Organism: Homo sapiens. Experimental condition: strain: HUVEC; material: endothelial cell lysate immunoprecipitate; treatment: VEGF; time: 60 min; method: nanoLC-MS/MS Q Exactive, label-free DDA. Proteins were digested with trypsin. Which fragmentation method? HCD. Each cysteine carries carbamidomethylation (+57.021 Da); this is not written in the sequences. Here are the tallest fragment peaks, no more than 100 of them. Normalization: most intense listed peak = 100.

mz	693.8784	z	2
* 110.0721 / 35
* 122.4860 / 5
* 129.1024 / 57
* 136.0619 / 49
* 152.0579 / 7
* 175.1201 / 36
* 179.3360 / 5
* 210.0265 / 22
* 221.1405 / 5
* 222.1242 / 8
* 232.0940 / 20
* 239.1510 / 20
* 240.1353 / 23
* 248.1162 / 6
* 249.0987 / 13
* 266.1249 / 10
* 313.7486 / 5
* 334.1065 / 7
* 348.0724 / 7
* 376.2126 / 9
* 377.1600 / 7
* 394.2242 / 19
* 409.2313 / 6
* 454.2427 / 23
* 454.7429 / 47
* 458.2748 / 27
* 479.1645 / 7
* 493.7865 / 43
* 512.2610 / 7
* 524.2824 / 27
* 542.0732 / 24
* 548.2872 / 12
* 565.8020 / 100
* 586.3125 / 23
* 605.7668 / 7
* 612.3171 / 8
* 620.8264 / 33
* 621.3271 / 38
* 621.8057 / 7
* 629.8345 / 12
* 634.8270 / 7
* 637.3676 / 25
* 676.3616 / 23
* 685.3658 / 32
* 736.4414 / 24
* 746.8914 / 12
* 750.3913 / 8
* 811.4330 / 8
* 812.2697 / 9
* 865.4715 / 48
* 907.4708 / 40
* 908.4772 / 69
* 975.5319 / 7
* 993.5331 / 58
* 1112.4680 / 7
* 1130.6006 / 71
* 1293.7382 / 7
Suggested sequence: KQHQEVISVYR (firm)
Modifications: none; Elemental formula: C61H99N19O18; Calculated monoisotopic mass: 1385.7415 Da; Explained intensity: 50%; Bonds covered: 8 of 10; Observed mass: 1385.742 Da
Peaks accounted for:
  110.0721 immonium H
  175.1201 y(1)
  239.1510 b(2)-18
  240.1353 b(2)-17
  266.1249 internal-QH
  376.2126 b(3)-18
  394.2242 b(3)
  524.2824 y(4)
  565.8020 y(9)^2
  620.8264 y(10)-18^2
  621.3271 y(10)-17^2
  629.8345 y(10)^2
  637.3676 y(5)
  685.3658 precursor-17^2
  736.4414 y(6)
  750.3913 b(6)
  865.4715 y(7)
  975.5319 y(8)-18
  993.5331 y(8)
  1130.6006 y(9)